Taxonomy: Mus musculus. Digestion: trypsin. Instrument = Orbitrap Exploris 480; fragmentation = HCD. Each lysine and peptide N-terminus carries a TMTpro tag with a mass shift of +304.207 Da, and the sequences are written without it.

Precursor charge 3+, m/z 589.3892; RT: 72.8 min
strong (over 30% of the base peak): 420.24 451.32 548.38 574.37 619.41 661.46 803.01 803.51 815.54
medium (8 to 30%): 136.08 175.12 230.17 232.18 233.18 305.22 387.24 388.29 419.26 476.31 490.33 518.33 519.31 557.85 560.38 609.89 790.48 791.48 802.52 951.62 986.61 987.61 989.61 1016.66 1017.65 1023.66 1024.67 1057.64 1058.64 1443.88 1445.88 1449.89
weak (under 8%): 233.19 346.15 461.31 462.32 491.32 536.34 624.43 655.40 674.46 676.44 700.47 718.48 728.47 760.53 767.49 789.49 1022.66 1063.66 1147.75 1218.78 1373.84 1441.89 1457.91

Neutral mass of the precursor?
1765.146 Da; that is (m/z − 1.00728) times 3.

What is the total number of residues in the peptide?
Residues: 8.

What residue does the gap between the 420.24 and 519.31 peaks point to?
The difference is 99.07, which corresponds to valine (V), residue mass 99.07.

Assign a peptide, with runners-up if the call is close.
DVKPVAPK
ID confidence: 0.99

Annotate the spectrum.
- y1+ +K, 451.32
- y2+ +P, 548.38
- y3+ +A, 619.41
- y4+ +V, 718.48
- y5+ +P, 815.54
- y6++ +K, 624.43
- b1+ +D, 420.24
- b2+ +V, 519.31
- b3+ +K, 951.62
- b3++, 476.31
- b5+ +PV, 1147.75
- b5++, 574.37
- b6+ +A, 1218.78
- b6++, 609.89
- y4-H2O+, 700.47
- a2+, 491.32
- intact tag, 305.22